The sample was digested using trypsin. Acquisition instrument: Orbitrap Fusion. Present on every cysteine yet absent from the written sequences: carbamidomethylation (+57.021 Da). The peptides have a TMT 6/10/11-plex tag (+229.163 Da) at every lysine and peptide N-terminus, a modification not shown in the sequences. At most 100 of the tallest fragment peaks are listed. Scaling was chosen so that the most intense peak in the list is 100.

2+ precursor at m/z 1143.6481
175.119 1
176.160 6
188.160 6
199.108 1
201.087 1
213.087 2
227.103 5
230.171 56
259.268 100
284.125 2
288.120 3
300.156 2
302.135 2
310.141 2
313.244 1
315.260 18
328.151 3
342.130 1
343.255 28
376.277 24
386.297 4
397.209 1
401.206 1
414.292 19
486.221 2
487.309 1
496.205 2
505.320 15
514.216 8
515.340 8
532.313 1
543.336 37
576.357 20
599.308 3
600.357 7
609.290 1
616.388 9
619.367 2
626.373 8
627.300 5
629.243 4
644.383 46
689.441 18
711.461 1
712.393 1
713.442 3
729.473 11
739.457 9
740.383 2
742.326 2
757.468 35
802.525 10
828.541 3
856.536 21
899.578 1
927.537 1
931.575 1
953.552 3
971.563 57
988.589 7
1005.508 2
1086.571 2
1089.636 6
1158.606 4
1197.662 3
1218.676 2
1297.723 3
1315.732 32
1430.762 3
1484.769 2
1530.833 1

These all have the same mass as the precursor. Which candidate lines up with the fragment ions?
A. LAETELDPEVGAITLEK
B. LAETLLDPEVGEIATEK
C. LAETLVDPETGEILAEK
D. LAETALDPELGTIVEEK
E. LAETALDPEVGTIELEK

The peptide is LAETLVDPETGEILAEK (C). Ion types: b and y; matched: 6 for A, 7 for B, 20 for C, 6 for D and 6 for E.

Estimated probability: 0.99
Peak annotations:
ion	m/z
y1	376.277
y2	505.320
y3	576.357
y4	689.441
y5	802.525
y6	931.575
y7	988.589
y8	1089.636
y9	1218.676
y10	1315.732
y11	1430.762
b1	343.255
b2	414.292
b3	543.336
b4	644.383
b5	757.468
b6	856.536
b7	971.563
b9	1197.662
b12	1484.769
y2-H2O	487.309
y10-H2O	1297.723
b4-H2O	626.373
b5-H2O	739.457
b7-H2O	953.552
a1	315.260
a2	386.297
a3	515.340
a4	616.388
a5	729.473
a6	828.541
int PE-CO	199.108
int AE	201.087
int DP	213.087
int PE	227.103
int AET-H2O	284.125
int ETG	288.120
int GEI	300.156
int AET	302.135
int PET-H2O	310.141
int PET	328.151
int DPE	342.130
int TGEI	401.206
int PETGE	514.216
int PETGEI	627.300
cleaved tag	230.171